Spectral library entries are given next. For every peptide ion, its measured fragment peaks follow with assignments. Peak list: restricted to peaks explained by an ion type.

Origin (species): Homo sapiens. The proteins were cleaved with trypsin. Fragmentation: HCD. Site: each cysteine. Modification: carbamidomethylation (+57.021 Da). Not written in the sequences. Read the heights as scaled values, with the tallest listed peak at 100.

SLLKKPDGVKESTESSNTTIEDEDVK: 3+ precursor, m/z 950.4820
129.1030 (I=60) y1-18
147.1126 (I=9) y1
201.1228 (I=27) b2
242.1871 (I=29) int(LK)
246.1806 (I=42) y2
257.1966 (I=9) int(KK)
314.2080 (I=14) b3
490.2519 (I=16) y4
570.4000 (I=31) b5
641.8705 (I=10) b12(2+)
683.3840 (I=10) b13-18(2+)
734.3251 (I=14) y6
756.9164 (I=33) b14(2+)
782.4883 (I=10) b7
843.9487 (I=11) b16(2+)
900.9695 (I=15) b17(2+)
944.4741 (I=49) prec-18(3+)
948.4456 (I=16) y8
1034.4778 (I=31) y19(2+)
1049.5096 (I=10) y9
1123.0753 (I=15) b21(2+)
1140.5291 (I=100) y21(2+)
1163.5287 (I=9) y10
1204.5673 (I=45) y22(2+)
1250.5602 (I=24) y11
1302.6321 (I=45) b24(2+)
1337.6174 (I=28) y12
Match probability: 0.99

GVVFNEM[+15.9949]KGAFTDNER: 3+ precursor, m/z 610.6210
101.0712 (I=7) int(GA-28)
102.0552 (I=7) imm E
112.0871 (I=3) imm R-17
120.0808 (I=50) imm F
129.0658 (I=4) int(GA)
129.1021 (I=100) a2
139.0864 (I=3) b2-18
157.0968 (I=16) b2
158.0916 (I=5) y1-17
175.1187 (I=27) y1
186.1227 (I=3) int(KG)
216.0977 (I=4) int(NE-28)
219.1489 (I=12) int(VF-28)
226.0818 (I=4) int(NE-18)
244.0921 (I=10) int(NE)
247.1437 (I=3) int(VF)
256.1652 (I=7) b3
262.1180 (I=10) int(FN)
276.1350 (I=4) int(M[+15.9949]K)
401.1775 (I=3) y3-17
418.2031 (I=23) y3
519.2550 (I=3) y9(2+)
533.2292 (I=9) y4
634.2766 (I=18) y5
781.3444 (I=18) y6
852.3807 (I=10) y7
891.3959 (I=2) y8-18
909.4034 (I=44) y8
1037.5026 (I=11) y9
Match probability: 0.99

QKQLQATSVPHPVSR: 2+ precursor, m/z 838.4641
175.1196 (I=5) y1
239.1503 (I=11) b2-18
240.1356 (I=4) b2-17
257.1613 (I=3) b2
385.2211 (I=5) b3
458.2737 (I=23) y4
608.3564 (I=3) b5-18
692.3849 (I=47) y6
774.4377 (I=4) y14(2+)
798.4384 (I=4) b7
829.4615 (I=60) prec-18(2+)
829.9570 (I=100) prec-17(2+)
878.4798 (I=5) y8
966.5359 (I=3) b9-18
967.5350 (I=5) b9-17
979.5323 (I=15) y9
984.5428 (I=12) b9
1050.5730 (I=16) y10
1178.6230 (I=15) y11
1291.7288 (I=9) y12
1419.7698 (I=9) y13
Match probability: 0.99

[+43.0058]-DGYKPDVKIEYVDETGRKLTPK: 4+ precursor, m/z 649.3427
213.0877 (I=9) int(PD)
215.1391 (I=11) int(LT)
226.1552 (I=17) y2-18
228.1716 (I=18) int(VK)
243.1342 (I=14) int(IE)
244.1657 (I=54) y2
292.1657 (I=9) int(YK)
312.1556 (I=13) int(PDV)
341.1822 (I=11) int(KPD)
345.2144 (I=13) y3
351.1306 (I=14) a3
379.1249 (I=14) b3
440.2495 (I=32) int(KPDV)
450.7852 (I=13) y8(2+)
506.3038 (I=11) y9-18(2+)
515.3064 (I=20) y9(2+)
530.2776 (I=10) b9(2+)
572.8177 (I=12) y10(2+)
593.0012 (I=14) y15(3+)
593.3365 (I=20) y15(3+) iso1
609.8356 (I=15) y21(4+)
610.0864 (I=21) y21(4+) iso1
626.0229 (I=47) y16(3+)
644.8433 (I=13) prec-18(4+)
645.0889 (I=26) prec-17(4+)
645.3348 (I=38) prec-17(4+) iso1
694.8810 (I=11) y12-18(2+)
696.7162 (I=30) y18(3+)
702.2803 (I=12) b6-17
703.8852 (I=67) y12(2+)
719.2990 (I=81) b6
759.4008 (I=38) y13-18(2+)
768.4073 (I=94) y13(2+)
784.3970 (I=11) b20(3+)
815.9409 (I=24) y14-18(2+)
818.3746 (I=13) b7
824.9499 (I=100) y14(2+)
888.9971 (I=12) y15(2+)
946.4637 (I=17) b8
1029.6093 (I=9) y9
1044.5747 (I=10) y18(2+)
1144.6361 (I=14) y10
1406.7572 (I=16) y12
Match probability: 0.99